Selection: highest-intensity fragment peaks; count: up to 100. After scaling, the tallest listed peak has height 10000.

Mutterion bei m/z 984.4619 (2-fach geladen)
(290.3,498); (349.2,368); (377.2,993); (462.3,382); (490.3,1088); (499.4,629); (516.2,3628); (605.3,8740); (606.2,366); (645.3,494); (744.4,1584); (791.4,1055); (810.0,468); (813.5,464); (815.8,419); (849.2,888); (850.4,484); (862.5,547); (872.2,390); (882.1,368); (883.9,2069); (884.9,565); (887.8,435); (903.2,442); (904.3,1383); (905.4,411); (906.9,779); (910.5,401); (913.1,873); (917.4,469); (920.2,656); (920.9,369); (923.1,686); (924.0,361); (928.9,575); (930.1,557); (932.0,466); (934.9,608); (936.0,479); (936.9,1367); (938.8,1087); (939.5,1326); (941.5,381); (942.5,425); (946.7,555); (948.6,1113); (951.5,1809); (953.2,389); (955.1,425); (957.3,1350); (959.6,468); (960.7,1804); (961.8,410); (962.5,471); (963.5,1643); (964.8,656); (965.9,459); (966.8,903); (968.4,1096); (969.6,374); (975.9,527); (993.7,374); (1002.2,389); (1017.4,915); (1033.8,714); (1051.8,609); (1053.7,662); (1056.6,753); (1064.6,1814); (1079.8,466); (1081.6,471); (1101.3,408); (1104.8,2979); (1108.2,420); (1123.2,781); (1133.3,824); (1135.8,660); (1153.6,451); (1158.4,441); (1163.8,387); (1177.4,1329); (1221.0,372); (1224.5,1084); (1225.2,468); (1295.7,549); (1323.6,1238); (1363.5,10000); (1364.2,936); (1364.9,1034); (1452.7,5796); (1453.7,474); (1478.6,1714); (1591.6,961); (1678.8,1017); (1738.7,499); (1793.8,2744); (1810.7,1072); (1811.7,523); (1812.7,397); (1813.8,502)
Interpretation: (tmt)-FLDWC(cam)LC(cam)VEPEDR [99%]
Molecular formula: C84[13C]4H131N20[15N]O26S2
Theoretical neutral mass: 1966.9120 Da
Precursor mass error: -1.4 ppm
Intensity explained: 50%
Cleavages seen: 11 of 12
Protein: Serine/threonine-protein kinase STE20 (STE20, Q03497)
Protein's organism: Saccharomyces cerevisiae
Residues the ladder does not order: P10-E11
Ions assigned: a1 (349.2); b1 (377.2); a2 (462.3); b2 (490.3); y4 (516.2); b3 (605.3); b3 iso1 (606.2); y5 (645.3); y6 (744.4); b4 (791.4); y7 (904.3); y7 iso1 (905.4); b5 (951.5); y8 (1017.4); b6 (1064.6); y9 (1177.4); b7 (1224.5); b8 (1323.6); y10 (1363.5); b9 (1452.7); b9 iso1 (1453.7); y11 (1478.6); y12 (1591.6); b11 (1678.8); b12 (1793.8)

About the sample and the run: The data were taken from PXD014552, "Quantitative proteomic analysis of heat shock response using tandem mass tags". This sample is of Saccharomyces cerevisiae origin. The sample: run type: fraction series; method: TMT 2-plex, multinotch SPS-MS3, Orbitrap Fusion; fraction: super-fraction 6. Fragments were measured at unit resolution, so match them within 0.5 m/z.